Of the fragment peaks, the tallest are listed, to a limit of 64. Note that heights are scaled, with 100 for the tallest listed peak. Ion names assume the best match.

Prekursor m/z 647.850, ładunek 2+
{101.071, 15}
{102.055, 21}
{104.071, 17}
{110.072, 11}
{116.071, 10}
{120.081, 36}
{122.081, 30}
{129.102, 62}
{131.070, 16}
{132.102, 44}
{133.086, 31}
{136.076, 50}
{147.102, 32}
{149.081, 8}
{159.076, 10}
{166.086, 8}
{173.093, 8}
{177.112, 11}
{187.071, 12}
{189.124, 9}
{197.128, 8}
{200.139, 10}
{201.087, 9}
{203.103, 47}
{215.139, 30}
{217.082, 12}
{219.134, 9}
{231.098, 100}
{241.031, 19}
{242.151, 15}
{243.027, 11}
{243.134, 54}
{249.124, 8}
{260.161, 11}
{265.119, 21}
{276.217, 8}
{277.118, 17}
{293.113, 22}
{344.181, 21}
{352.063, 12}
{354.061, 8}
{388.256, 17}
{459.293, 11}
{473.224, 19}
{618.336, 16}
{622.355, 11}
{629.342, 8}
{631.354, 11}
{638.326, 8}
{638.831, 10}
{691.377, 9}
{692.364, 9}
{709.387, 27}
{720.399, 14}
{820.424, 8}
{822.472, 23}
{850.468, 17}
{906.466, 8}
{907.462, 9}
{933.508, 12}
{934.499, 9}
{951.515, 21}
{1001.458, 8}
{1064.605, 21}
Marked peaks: immonium Q = 101.071; immonium E = 102.055; y1 = 132.102; immonium Y = 136.076; internal AK = 200.139; a2 = 203.103; b2 = 231.098; y2-H2O = 242.151; y2-NH3 = 243.134; y2 = 260.161; b3 = 344.181; y3 = 388.256; y4 = 459.293; b4 = 473.224; y5 = 622.355; y6-H2O = 691.377; y6-NH3 = 692.364; y6 = 709.387; y7 = 822.472; y8-H2O = 933.508; y8 = 951.515; y9 = 1064.605
Candidate sequences:
1. TEIELSYAKQL [confident]
PTMs: none
Source protein: Formin-binding protein 1 (FNBP1, Q96RU3)
Neutral mass: 1293.685 Da
Order not shown by the fragments: T1-E2

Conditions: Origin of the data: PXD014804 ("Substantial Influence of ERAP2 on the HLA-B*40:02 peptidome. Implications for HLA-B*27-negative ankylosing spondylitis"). The sample originates from Homo sapiens. Sample conditions: strain: HMy2.C1R transfected with HLA-B*40:02; material: B lymphoblastoid cells; extract: HLA class I-bound peptides (W6/32 immunoaffinity, acid elution). Sample preparation did not include digestion with a protease. Instrument used: Q Exactive. Fragmentation used: HCD.